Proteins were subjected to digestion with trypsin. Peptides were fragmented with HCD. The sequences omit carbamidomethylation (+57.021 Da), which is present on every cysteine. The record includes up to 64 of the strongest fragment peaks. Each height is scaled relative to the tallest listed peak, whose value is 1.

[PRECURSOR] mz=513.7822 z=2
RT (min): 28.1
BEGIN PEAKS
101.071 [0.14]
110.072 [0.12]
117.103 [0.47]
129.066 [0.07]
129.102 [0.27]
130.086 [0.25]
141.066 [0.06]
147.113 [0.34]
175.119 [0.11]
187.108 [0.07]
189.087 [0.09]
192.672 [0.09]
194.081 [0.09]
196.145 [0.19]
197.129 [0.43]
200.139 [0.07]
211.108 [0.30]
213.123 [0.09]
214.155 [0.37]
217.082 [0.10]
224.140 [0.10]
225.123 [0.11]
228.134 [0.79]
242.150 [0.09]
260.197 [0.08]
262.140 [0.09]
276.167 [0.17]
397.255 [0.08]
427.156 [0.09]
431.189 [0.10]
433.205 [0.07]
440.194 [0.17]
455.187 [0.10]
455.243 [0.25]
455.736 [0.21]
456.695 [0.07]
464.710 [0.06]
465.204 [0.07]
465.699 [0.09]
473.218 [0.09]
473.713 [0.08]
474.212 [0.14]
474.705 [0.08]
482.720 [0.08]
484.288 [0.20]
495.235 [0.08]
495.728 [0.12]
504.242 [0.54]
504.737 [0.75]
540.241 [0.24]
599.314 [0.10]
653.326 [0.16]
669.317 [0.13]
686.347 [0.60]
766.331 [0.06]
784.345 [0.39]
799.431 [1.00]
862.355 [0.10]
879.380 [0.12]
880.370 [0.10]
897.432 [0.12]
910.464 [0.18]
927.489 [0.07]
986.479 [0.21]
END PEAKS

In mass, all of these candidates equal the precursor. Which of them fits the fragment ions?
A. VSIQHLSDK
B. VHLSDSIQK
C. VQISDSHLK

Answer: C (VQISDSHLK). Per candidate, the matched b and y ions number 5 for A, 2 for B and 9 for C.

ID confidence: firm
Fragment assignments: 147.113: y1; 260.197: y2; 397.255: y3; 484.288: y4; 599.314: y5; 686.347: y6; 799.431: y7; 927.489: y8; 228.134: b2; 129.102: y1-H2O; 130.086: y1-NH3; 669.317: y6-NH3; 910.464: y8-NH3; 455.243: y8-H2O++; 455.736: y8-NH3++; 211.108: b2-NH3; 200.139: a2; 427.156: int SDSH; 101.071: imm(Q); 110.072: imm(H)